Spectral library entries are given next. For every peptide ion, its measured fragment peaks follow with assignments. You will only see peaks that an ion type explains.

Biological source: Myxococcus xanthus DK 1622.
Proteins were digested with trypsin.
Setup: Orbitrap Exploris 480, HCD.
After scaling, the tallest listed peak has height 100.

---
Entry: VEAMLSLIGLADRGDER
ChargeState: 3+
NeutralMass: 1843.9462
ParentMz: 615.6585
x: [282.143, 300.155, 304.162, 431.191, 551.287, 607.831, 632.308, 651.347, 707.883, 708.391, 773.406, 800.426, 808.926, 864.438, 873.451, 914.488]
ab: [4, 25, 58, 4, 11, 13, 4, 39, 29, 30, 29, 11, 100, 5, 24, 6]
ion: ["b3-H2O", "b3", "y2", "b4", "y10 2+", "y11 2+", "y5", "y12 2+", "y13 2+", "y13 2+ iso1", "y14 2+", "y15-NH3 2+", "y15 2+", "y16-H2O 2+", "y16 2+", "b9"]
Confidence: 0.99

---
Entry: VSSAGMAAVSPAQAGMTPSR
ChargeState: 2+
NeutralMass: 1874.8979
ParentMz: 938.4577
x: [359.205, 460.249, 533.232, 586.269, 604.276, 630.306, 648.312, 657.303, 675.317, 719.353, 756.381, 774.390, 843.397, 929.449, 1015.503, 1102.532, 1201.595, 1272.636, 1343.675, 1474.736, 1531.747]
ab: [12, 5, 5, 6, 6, 4, 7, 14, 21, 6, 4, 8, 6, 5, 66, 100, 48, 47, 36, 7, 11]
ion: ["y3", "y4", "b6", "b7-H2O", "b7", "y6-H2O", "y6", "b8-H2O", "b8", "y7", "b9-H2O", "b9", "b10-H2O", "parent-H2O 2+", "y10", "y11", "y12", "y13", "y14", "y15", "y16"]
Confidence: 0.99

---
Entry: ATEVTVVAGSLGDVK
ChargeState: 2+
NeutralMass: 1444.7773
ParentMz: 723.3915
x: [282.182, 284.124, 286.141, 300.194, 302.135, 312.154, 330.166, 361.210, 383.194, 401.202, 418.230, 484.241, 502.251, 531.316, 583.310, 601.320, 618.348, 675.367, 682.377, 700.382, 728.390, 746.405, 845.473, 944.542, 1045.589, 1144.660, 1273.693]
ab: [3, 46, 5, 3, 30, 7, 9, 5, 5, 16, 11, 27, 16, 8, 27, 11, 10, 63, 7, 7, 3, 66, 100, 44, 76, 18, 5]
ion: ["int(VTV-H2O)", "b3-H2O", "int(LGD)", "int(VTV)", "b3", "int(TEV-H2O)", "int(TEV)", "y3", "b4-H2O", "b4", "y4", "b5-H2O", "b5", "y5", "b6-H2O", "b6", "y6", "y7", "b7-H2O", "b7", "y8-H2O", "y8", "y9", "y10", "y11", "y12", "y13"]
Confidence: 0.90